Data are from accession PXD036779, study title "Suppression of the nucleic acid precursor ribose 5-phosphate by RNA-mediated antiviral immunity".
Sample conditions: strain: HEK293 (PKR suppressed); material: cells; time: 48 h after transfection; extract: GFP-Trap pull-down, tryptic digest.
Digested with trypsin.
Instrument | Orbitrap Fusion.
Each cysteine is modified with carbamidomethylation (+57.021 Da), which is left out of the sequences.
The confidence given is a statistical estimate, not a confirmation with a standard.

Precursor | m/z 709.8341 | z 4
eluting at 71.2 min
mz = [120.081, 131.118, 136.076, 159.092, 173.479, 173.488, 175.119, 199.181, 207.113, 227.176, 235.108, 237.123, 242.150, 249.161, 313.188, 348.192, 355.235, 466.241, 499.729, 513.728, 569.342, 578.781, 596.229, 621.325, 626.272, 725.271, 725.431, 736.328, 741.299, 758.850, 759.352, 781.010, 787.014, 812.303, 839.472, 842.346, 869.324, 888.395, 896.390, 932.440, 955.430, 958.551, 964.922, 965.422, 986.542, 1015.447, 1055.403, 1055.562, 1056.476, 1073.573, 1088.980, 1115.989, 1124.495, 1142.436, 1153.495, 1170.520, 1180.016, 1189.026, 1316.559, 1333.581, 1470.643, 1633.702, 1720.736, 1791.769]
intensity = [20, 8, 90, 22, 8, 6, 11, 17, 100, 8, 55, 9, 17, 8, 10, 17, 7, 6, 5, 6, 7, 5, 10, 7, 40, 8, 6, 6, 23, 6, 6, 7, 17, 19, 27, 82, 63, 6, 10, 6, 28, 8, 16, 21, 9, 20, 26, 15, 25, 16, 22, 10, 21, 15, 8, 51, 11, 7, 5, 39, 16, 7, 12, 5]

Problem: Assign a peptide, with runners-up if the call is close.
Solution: AYLLQAFTHASYHYNTITDCYQR, 0.99

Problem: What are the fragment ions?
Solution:
120.081 → imm(F)
136.076 → imm(Y)
175.119 → y1
199.181 → internal LL-CO
207.113 → a2
227.176 → internal LL
235.108 → b2
242.150 → internal LQ
313.188 → internal LQA
348.192 → b3
355.235 → internal LLQ
466.241 → y3
626.272 → y4
741.299 → y5
842.346 → y6
896.390 → y14 2+
932.440 → b16-H2O 2+
955.430 → y7
964.922 → y15 2+
965.422 → y15 2+ M+1
1015.447 → y16 2+
1056.476 → y8
1088.980 → y17 2+
1115.989 → y18-NH3 2+
1124.495 → y18 2+
1153.495 → y9-NH3
1170.520 → y9
1180.016 → y19-NH3 2+
1316.559 → y10-NH3
1333.581 → y10
1470.643 → y11
1633.702 → y12
1720.736 → y13
1791.769 → y14

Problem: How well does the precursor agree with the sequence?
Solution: m/z calculated: 709.8342. Resulting error: -0.1 ppm.

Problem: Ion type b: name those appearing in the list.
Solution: b2 and b3.

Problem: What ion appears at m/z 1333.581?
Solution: That's y10 at m/z 1333.581, in other words the last 10 residues (YNTITDCYQR), charge 1+.